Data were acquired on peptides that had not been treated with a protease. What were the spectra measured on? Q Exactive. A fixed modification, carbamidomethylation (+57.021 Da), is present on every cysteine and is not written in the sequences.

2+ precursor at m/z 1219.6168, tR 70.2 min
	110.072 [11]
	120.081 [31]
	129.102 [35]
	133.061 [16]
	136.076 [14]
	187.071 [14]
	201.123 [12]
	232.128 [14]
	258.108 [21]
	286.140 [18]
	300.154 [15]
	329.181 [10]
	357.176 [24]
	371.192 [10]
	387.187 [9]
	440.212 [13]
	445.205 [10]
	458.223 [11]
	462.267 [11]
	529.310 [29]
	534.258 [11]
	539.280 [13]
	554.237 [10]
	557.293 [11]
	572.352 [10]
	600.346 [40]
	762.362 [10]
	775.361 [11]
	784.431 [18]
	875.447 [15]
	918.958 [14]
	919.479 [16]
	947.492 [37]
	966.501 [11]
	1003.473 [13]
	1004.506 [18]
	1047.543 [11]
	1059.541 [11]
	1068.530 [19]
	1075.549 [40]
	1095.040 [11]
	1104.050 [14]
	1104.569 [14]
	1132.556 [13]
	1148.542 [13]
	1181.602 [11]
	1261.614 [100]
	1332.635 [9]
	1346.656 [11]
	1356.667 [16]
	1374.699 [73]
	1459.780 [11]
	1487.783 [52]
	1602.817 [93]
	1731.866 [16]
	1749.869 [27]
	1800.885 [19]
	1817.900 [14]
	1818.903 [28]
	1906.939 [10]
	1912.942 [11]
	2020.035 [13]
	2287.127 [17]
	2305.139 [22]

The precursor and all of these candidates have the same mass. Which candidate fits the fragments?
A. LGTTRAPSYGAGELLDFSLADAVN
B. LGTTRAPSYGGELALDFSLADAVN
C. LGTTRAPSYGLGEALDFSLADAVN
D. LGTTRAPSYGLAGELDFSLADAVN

Answer A: LGTTRAPSYGAGELLDFSLADAVN.

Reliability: 0.99
Assignments:
133.06: y1
232.13: y2
529.31: b5
600.35: b6
784.43: b8
947.49: b9
1004.51: b10
1075.55: b11
1261.61: b13
1374.70: b14
1487.78: b15
1602.82: b16
1749.87: b17
875.45: b17²⁺
918.96: b18²⁺
1068.53: b21²⁺
1104.05: b22²⁺
286.14: y3-NH3
1346.66: y13-NH3
1731.87: b17-H2O
1818.90: b18-H2O
966.50: b19-H2O²⁺
1095.04: b22-H2O²⁺
572.35: a6
1459.78: a15
187.07: int. GE
201.12: int. SL
258.11: int. AGE
300.15: int. GEL
357.18: int. ADAV
371.19: int. AGEL
387.19: int. SLAD
120.08: imm F
136.08: imm Y